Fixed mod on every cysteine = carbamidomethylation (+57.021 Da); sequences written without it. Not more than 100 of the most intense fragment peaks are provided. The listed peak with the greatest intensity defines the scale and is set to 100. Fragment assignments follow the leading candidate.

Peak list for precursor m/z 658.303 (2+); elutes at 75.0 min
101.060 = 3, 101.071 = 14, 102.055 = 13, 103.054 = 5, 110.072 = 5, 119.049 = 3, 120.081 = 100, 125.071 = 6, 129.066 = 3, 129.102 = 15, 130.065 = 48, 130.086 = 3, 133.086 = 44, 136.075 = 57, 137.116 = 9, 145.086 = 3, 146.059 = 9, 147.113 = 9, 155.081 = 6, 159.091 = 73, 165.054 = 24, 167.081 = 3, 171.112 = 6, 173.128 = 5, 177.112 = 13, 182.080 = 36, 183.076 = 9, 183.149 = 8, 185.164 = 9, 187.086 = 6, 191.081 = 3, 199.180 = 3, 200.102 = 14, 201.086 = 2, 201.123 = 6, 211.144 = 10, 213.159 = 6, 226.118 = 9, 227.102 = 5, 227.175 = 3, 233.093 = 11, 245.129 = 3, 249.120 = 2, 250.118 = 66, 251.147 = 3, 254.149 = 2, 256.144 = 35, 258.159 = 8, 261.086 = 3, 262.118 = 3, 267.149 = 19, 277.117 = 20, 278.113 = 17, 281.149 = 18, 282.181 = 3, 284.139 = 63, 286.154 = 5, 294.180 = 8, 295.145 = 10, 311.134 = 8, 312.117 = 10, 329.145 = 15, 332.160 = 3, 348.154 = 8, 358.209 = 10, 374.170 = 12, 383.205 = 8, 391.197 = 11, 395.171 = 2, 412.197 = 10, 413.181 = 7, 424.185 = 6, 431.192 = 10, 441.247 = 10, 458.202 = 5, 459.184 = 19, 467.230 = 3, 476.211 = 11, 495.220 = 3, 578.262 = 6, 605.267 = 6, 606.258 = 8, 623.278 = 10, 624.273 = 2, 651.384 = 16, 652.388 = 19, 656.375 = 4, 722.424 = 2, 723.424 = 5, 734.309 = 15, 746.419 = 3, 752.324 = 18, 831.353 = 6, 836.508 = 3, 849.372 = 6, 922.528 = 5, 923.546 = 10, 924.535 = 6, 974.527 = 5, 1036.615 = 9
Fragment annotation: imm(F) at 120.081, imm(W) at 159.091, imm(Y) at 136.075, y1 at 182.080, b4-NH3 at 459.184, b6 at 752.324, y2 at 281.149, b3 at 329.145, b6-H2O at 734.309, a1 at 101.071, b2 at 200.102, imm(E) at 102.055, internal FEP at 374.170, b4 at 476.211, b3-NH3 at 312.117, b5 at 623.278, b2-NH3 at 183.076, internal PWV at 383.205, b5-NH3 at 606.258, internal AEF at 348.154, b3-H2O at 311.134, internal EPW at 413.181, internal EFF at 424.185, b5-H2O at 605.267, b7 at 849.372, b4-H2O at 458.202, internal AEFF at 495.220, y3 at 467.230, internal EPW-H2O at 395.171
Proposed sequence: QAEFFEPWVY (confidence 99%)
Modified residues: none | Elemental formula: C66H82N12O17 | Monoisotopic mass: 1314.5921 Da | Backbone bonds with an ion: 8 of 9 | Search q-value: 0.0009 | Source protein: DNA-dependent protein kinase catalytic subunit (PRKDC, P78527) | Residues: 638-647 | Species: Homo sapiens | Measured neutral mass: 1314.591 Da

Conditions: This one is from Homo sapiens. SILAC-labelled 293T nuclear extract; pull-down with biotinylated H2A or H2AK119ub1 mononucleosomes on streptavidin beads; light and heavy eluates combined, in-gel digested; nano-LC-MS/MS on Easy nLC 1000 with Q Exactive. Sample details: strain: HEK293T; material: nuclear extract pull-down; extract: mononucleosome pull-down, in-gel digest; bait: H2AK119ub1 mononucleosome and unmodified H2A mononucleosome mixed. Proteins were digested with trypsin. Note that the data were acquired on Q Exactive with HCD fragmentation.